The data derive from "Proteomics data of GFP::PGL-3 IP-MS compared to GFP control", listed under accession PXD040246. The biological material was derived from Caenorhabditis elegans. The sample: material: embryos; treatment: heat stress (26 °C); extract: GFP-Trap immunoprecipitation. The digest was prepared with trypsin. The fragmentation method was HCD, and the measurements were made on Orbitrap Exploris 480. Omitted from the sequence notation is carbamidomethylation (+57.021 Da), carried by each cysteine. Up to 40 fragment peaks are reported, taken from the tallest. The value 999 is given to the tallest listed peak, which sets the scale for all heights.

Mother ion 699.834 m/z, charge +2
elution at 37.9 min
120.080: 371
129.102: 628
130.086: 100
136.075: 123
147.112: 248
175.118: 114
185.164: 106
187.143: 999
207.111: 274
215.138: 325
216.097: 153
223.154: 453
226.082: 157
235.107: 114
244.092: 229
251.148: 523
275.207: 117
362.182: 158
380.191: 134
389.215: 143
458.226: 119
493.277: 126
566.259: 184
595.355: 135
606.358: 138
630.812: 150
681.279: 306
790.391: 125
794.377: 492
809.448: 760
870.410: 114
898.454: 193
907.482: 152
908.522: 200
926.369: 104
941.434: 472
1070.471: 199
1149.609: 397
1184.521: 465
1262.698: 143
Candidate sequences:
* TLNEFLDTCASK | secure, 99%
Modified residues: only the fixed ones; Formula: C59H95N15O22S; Theoretical neutral mass: 1397.6497 Da; Share of listed intensity explained: 52%; Cleavages seen: 7 of 11; Taxon: Caenorhabditis elegans; Measured neutral mass: 1397.653 Da; Order not shown by the fragments: T1-L2, T8-S11
Ion assignments:
120.08,imm(F)
129.10,y1-H2O
130.09,y1-NH3
147.11,y1
187.14,a2
215.14,b2
216.10,internal NE-CO
226.08,internal NE-H2O
244.09,internal NE
458.23,b4
566.26,y5
681.28,y6
794.38,y7
941.43,y8
1070.47,y9
1184.52,y10